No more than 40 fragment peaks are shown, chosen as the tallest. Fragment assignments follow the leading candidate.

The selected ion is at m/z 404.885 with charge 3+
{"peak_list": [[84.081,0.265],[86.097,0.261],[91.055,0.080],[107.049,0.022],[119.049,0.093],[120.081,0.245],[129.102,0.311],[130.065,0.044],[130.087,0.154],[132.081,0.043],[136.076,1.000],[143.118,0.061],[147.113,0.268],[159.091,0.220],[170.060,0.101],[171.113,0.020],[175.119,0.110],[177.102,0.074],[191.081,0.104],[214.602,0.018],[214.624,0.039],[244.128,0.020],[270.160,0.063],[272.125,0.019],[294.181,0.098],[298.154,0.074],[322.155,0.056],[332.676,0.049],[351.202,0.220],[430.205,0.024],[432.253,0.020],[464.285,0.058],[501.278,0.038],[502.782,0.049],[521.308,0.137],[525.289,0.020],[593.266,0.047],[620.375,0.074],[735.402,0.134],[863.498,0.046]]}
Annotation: 147.11 y1; 294.18 y2; 351.20 y3; 464.29 y4; 521.31 y5; 620.38 y6; 735.40 y7; 863.50 y8; 432.25 y8^2+; 525.29 y9^2+; 593.27 b4; 129.10 y1-H2O; 130.09 y1-NH3; 322.16 a2; 143.12 internal GL-CO; 171.11 internal GL; 244.13 internal KD; 272.13 internal DVG; 430.21 internal WKD; 84.08 K-NH3 immonium; 86.10 L/I immonium; 120.08 F immonium; 136.08 Y immonium; 159.09 W immonium
Putative peptide: YWKDVGLGFK
Conf.: secure
Competing matches: none close
Modified residues: none
Elemental formula: C60H85N13O14
Theoretical neutral mass: 1211.6339 Da
Matched intensity: 79%
Bonds covered: 9 of 9
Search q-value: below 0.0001
Organism: Dreissena polymorpha
Stretches of unproven order: none

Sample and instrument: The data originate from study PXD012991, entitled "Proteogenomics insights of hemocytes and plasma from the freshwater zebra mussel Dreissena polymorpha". Biological source: Dreissena polymorpha. Digestion: trypsin. MS/MS acquired on Q Exactive.